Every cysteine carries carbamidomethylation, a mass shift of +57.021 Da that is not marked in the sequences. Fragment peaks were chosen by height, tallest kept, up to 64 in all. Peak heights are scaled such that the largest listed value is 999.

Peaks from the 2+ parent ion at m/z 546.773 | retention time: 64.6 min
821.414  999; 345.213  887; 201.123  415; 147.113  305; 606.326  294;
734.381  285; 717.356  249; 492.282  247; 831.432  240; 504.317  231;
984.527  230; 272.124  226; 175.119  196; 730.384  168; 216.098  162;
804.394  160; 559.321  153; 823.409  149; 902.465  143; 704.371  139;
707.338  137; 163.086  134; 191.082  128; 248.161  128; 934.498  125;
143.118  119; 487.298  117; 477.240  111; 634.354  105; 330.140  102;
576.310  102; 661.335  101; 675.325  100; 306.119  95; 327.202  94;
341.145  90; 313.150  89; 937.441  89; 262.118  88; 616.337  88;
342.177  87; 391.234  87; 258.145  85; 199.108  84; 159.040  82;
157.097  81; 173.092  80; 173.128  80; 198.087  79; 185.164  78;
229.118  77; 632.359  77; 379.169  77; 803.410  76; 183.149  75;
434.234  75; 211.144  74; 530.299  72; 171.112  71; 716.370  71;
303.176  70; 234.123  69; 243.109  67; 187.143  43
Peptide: (+43.01)-DLSQNFPTK - 0.90
Modified residues: carbamylation on the N-terminus; Calculated mass: 1091.5247 Da; Share of listed intensity explained: 56%; Species: Homo sapiens; Order taken from the database: none
Fragment ions:
147.113,y1
159.040,b1
171.112,int PT-CO
173.128,int LS-CO
198.087,int SQ-H2O
199.108,int PT
201.123,int LS
216.098,int SQ
234.123,int NF-CO
243.109,int QN
248.161,y2
262.118,int NF
272.124,b2
327.202,y3-H2O
330.140,int SQN
341.145,b3-H2O
345.213,y3
492.282,y4
606.326,y5
716.370,y6-H2O
717.356,y6-NH3
734.381,y6
803.410,y7-H2O
804.394,y7-NH3
821.414,y7
934.498,y8

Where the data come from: The sample derives from Homo sapiens. Experimental condition: strain: NB4; material: cells; medium: RPMI-1640; method: label-free nanoLC-MS/MS, Q Exactive, Top10 HCD. enzyme=trypsin. Ion dissociation was performed by HCD.